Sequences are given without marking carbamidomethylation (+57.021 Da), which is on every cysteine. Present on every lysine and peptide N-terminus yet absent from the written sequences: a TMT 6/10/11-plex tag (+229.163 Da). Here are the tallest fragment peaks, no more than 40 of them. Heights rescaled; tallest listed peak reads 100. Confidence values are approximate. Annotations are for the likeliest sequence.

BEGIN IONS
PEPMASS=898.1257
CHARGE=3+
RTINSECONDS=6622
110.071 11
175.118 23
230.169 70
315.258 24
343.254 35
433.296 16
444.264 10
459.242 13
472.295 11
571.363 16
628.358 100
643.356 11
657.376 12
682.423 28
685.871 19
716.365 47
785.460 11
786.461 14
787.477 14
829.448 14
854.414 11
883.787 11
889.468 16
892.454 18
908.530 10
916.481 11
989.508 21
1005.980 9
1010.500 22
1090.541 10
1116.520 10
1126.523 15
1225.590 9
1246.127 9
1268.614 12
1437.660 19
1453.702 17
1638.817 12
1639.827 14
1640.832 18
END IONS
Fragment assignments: 175.118: y(1), 682.423: y(6), 628.358: y(12)++, 685.871: y(13)++, 343.254: b(1), 472.295: b(2), 716.365: b(4), 829.448: b(5), 916.481: b(6), 1090.541: b(8), 1437.660: b(11), 1005.980: b(17)++, 908.530: y(8)-NH3, 315.258: a(1), 892.454: p-NH3+++, 230.169: tag ion
Ranking:
1. LEEDISSSMTN[+0.9840]STAASRPPVTLR (low)
Precursor neutral mass: 2691.355 Da

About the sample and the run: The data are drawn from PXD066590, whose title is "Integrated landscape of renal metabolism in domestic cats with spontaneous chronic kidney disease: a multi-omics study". Sample: Felis catus. Sample details: material: kidney cortex. Proteolysis: trypsin. For these measurements the instrument was Orbitrap Fusion Lumos.